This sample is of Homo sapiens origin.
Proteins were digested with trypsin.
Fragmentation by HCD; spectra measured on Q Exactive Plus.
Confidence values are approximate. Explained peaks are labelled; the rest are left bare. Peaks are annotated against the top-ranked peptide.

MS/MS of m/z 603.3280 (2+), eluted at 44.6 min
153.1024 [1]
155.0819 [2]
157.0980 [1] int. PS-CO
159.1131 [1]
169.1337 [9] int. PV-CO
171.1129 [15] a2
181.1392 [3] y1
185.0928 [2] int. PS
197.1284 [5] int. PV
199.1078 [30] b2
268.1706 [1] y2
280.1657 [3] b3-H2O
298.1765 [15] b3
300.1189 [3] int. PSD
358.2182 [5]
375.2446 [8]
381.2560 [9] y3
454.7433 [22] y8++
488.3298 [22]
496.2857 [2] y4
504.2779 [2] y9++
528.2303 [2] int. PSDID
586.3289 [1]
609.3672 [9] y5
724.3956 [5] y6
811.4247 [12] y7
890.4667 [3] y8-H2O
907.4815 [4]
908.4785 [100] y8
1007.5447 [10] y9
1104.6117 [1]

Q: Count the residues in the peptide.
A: 11 residues long.

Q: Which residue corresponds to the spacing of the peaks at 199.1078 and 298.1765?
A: Subtraction gives 99.0687, which matches the residue mass of valine (V) (99.0684).

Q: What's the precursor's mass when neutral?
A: From (m/z − 1.00728) × 2 we get 1204.641 Da.

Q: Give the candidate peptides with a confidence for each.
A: TPVPSDIDISR(+6)
Posterior probability: 0.99